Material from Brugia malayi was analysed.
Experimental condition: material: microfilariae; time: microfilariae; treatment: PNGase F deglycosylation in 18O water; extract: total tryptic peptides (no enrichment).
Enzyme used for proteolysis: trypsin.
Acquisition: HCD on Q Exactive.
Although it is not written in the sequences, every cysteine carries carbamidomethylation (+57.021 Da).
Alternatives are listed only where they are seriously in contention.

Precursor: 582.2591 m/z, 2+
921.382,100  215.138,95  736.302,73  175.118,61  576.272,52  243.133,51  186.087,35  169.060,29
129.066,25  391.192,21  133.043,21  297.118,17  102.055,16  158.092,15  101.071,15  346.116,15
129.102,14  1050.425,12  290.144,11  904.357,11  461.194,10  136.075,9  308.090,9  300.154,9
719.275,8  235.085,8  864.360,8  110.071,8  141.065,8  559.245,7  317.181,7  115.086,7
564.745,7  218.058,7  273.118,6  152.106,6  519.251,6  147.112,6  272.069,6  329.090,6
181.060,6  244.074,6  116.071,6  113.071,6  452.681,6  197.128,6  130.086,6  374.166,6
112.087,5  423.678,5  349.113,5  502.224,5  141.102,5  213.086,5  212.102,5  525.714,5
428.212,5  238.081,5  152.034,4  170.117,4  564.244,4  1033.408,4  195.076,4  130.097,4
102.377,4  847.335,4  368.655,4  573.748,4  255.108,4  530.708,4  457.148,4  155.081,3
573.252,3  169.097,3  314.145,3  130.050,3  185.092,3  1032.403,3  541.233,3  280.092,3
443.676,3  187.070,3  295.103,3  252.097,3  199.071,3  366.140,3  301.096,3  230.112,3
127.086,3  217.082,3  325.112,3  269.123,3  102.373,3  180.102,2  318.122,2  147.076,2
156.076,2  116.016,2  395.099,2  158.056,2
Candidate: LEGQCGQTDR, very strong
Mods: only the fixed ones
Chemical formula: C44H74N16O19S
Theoretical neutral mass: 1162.5037 Da
Bonds covered: 9 of 9
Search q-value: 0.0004
Fragment ions:
175.118 → y1+
290.144 → y2+
391.192 → y3+
519.251 → y4+
576.272 → y5+
736.302 → y6+
368.655 → y6++
864.360 → y7+
921.382 → y8+
461.194 → y8++
1050.425 → y9+
525.714 → y9++
243.133 → b2+
300.154 → b3+
428.212 → b4+
158.092 → y1-NH3+
273.118 → y2-NH3+
374.166 → y3-NH3+
502.224 → y4-NH3+
559.245 → y5-NH3+
719.275 → y6-NH3+
847.335 → y7-NH3+
423.678 → y7-H2O++
904.357 → y8-NH3+
452.681 → y8-NH3++
215.138 → a2+
573.252 → p-H2O++
573.748 → p-NH3++
169.060 → int EG-H2O
186.087 → int GQ
187.070 → int EG
199.071 → int TD-H2O
212.102 → int QT-H2O
217.082 → int TD
218.058 → int CG
230.112 → int QT
346.116 → int GQC
101.071 → Q immonium
102.055 → E immonium
112.087 → R-NH3 immonium
133.043 → C(cam) immonium